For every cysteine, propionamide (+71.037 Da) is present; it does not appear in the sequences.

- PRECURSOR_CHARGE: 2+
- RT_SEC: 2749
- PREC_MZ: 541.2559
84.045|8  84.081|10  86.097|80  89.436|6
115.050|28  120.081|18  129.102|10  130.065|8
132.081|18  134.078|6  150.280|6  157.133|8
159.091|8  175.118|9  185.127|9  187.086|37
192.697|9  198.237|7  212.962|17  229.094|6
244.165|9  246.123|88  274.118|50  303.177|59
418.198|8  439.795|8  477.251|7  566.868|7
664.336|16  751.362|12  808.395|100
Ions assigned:
- 808.395: y7
- 246.123: a2
- 303.177: y2
- 274.118: b2
- 120.081: immonium F
- 664.336: y5
- 751.362: y6
- 175.118: y1
- 84.045: immonium Q-NH3
- 418.198: y3
- 159.091: immonium W
Possible identities:
1. SWGSFVDQR: 99%
Modifications: none
Precursor error: -1.5 ppm
Explained intensity: 56%
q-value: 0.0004
Organism: Bos taurus
Order not fixed by the main ion series: S1-W2, F5-V6

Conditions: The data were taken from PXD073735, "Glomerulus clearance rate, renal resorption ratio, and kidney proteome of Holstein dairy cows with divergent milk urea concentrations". The sample comes from Bos taurus. Sample details: strain: German Holstein; material: kidney cortex and medulla; medium: total mixed ration, 15% crude protein. Proteins were subjected to digestion with trypsin. Acquired on Q Exactive HF.